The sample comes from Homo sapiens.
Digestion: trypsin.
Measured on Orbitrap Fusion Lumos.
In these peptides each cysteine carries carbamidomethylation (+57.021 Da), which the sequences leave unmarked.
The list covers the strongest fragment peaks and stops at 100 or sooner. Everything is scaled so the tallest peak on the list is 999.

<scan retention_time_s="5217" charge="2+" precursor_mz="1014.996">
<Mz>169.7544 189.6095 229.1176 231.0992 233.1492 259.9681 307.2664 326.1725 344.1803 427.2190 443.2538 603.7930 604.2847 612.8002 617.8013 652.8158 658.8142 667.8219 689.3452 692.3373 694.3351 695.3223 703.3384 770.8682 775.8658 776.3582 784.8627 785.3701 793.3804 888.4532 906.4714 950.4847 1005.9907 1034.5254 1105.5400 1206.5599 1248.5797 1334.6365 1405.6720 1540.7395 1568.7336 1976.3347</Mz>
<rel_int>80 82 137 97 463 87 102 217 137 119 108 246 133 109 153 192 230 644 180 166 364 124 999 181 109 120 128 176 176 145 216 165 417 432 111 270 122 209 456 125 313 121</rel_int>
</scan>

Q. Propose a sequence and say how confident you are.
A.
* TPLDQHTLQGDQAYVETI | 99%

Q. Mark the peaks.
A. int(LD) at 229.1176, int(ET) at 231.0992, y2 at 233.1492, int(PLD) at 326.1725, y3-H2O at 344.1803, b4 at 427.2190, y4-H2O at 443.2538, b11 2+ at 603.7930, b12-H2O 2+ at 658.8142, b12 2+ at 667.8219, b6 at 692.3373, b13-H2O 2+ at 694.3351, b13 2+ at 703.3384, b14-H2O 2+ at 775.8658, b7-NH3 at 776.3582, b14 2+ at 784.8627, b14 2+ isotope at 785.3701, b7 at 793.3804, b8-H2O at 888.4532, b8 at 906.4714, precursor-H2O 2+ at 1005.9907, b9 at 1034.5254, b11 at 1206.5599, b12 at 1334.6365, b13 at 1405.6720, a14 at 1540.7395, b14 at 1568.7336

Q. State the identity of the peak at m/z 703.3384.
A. It is b13 2+ at m/z 703.3384: the first 13 residues (TPLDQHTLQGDQA), charge 2+.

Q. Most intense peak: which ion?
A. The ion b13 2+ accounts for m/z 703.3384: the first 13 residues (TPLDQHTLQGDQA), charge 2+.

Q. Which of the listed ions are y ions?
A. y2.